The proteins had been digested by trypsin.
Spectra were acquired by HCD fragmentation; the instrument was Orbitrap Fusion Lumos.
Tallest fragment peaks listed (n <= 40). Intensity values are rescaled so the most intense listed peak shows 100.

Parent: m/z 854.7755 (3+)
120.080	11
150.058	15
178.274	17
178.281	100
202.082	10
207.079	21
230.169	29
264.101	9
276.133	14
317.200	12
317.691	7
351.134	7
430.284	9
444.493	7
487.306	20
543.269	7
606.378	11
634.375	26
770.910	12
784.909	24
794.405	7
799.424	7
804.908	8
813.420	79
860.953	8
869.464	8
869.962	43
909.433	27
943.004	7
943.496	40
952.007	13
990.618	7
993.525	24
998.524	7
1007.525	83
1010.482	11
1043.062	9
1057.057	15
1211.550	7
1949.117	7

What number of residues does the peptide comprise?
20 residues in total.

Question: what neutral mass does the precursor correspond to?
2561.305 Da, where the mass equals 3 times (m/z − 1.00728).

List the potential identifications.
[TMT6plex]-SLGFC[Carbamidomethyl]DTNSK[TMT6plex]GIFQVVSGGM - firm, 99%

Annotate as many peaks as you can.
120.08 imm(F), 150.06 y1, 202.08 internal NS, 207.08 y2, 230.17 cleaved tag, 264.10 y3, 276.13 internal FQ, 317.20 b1, 351.13 y4, 430.28 b2, 487.31 b3, 606.38 a4, 634.38 b4, 784.91 b10^2, 794.41 b5, 804.91 b11-NH3^2, 813.42 b11^2, 860.95 b12-H2O^2, 869.96 b12^2, 909.43 b6, 943.50 b13^2, 998.52 b14-H2O^2, 1007.53 b14^2, 1010.48 b7, 1057.06 b15^2, 1211.55 b9